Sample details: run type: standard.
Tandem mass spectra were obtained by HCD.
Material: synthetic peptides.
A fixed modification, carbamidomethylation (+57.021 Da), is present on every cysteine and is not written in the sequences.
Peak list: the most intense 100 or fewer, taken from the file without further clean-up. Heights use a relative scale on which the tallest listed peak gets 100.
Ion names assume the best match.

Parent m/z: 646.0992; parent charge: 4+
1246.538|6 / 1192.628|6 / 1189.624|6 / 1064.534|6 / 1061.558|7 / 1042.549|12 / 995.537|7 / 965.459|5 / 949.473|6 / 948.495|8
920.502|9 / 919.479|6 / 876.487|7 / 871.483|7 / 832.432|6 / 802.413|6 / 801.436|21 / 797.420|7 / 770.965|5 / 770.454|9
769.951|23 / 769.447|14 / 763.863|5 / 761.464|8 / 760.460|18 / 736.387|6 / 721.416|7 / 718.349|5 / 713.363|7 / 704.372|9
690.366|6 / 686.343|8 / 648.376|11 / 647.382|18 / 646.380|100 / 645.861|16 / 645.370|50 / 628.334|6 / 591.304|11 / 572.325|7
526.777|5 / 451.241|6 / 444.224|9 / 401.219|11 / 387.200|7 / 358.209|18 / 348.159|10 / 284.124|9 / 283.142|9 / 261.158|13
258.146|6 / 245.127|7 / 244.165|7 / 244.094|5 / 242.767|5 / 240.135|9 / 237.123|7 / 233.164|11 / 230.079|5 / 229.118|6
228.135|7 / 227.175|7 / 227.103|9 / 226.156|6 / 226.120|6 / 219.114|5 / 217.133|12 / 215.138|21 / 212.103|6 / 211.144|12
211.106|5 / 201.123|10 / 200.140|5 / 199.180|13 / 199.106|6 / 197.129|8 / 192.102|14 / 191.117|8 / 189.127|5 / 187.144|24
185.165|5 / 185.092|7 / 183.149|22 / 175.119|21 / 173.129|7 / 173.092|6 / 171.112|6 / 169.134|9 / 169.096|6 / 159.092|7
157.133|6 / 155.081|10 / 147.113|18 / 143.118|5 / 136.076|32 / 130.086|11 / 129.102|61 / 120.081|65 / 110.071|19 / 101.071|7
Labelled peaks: 147.113 is y1 +K; 261.158 is y2 +N; 358.209 is y3 +P; 704.372 is y6 +SMK; 801.436 is y7 +P; 401.219 is y7^2+; 948.495 is y8 +F; 995.537 is y17^2+; 129.102 is y1-H2O; 130.086 is y1-NH3; 348.159 is b3-H2O; 237.123 is a2; 120.081 is imm F; 136.076 is imm Y
Proposed peptides:
1. YTTLLTDSENRLLLFPSMKPNK, strong, 90%
Modifications: none | Chemical formula: C116H189N29O35S | Theoretical neutral mass: 2580.3622 Da | Explained intensity: 25% | Precursor neutral mass: 2580.368 Da | Residues the ladder does not order: Y1-L5, T6-L14, S17-K19